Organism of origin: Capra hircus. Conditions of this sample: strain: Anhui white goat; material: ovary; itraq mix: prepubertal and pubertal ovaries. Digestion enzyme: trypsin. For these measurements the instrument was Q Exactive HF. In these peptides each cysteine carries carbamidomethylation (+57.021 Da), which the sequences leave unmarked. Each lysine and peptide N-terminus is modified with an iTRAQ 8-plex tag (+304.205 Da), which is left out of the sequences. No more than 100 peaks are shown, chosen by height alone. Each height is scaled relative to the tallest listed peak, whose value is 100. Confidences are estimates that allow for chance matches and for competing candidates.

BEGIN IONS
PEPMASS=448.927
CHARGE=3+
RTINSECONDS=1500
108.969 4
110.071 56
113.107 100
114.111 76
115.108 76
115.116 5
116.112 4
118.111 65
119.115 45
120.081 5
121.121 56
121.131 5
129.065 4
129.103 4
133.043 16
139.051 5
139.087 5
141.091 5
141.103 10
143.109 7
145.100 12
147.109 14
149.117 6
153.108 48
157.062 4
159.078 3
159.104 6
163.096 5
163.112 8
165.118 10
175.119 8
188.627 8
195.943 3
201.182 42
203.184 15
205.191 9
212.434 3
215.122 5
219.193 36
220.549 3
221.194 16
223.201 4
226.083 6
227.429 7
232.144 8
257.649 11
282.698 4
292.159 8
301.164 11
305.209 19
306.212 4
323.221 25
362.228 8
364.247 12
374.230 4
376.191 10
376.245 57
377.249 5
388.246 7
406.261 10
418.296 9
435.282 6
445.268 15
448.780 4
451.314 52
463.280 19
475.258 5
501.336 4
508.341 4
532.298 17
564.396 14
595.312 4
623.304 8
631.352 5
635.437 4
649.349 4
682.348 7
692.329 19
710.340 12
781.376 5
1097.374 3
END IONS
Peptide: ASCSALK, probability 99%
PTMs: only the fixed ones
Chemical formula: C43[13C]14H101N15[15N]2O17S
Monoisotopic mass: 1343.7692 Da
Bond coverage: 6 of 6
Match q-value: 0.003
Precursor neutral mass: 1343.759 Da
Order not shown by the fragments: none
Peak assignments: 113.107 = reporter ion, 115.108 = reporter ion, 114.111 = reporter ion, 118.111 = reporter ion, 376.245 = b1, 121.121 = reporter ion, 451.314 = y1, 119.115 = reporter ion, 305.209 = tag ion, 692.329 = b4-H2O, 463.280 = b2, 133.043 = imm(C(cam)), 445.268 = b2-H2O, 564.396 = y2, 710.340 = b4, 623.304 = b3, 682.348 = a4, 435.282 = a2, 781.376 = b5, 115.116 = reporter ion, 377.249 = b1 isotope, 306.212 = tag ion isotope, 595.312 = a3, 282.698 = y2++, 116.112 = reporter ion, 635.437 = y3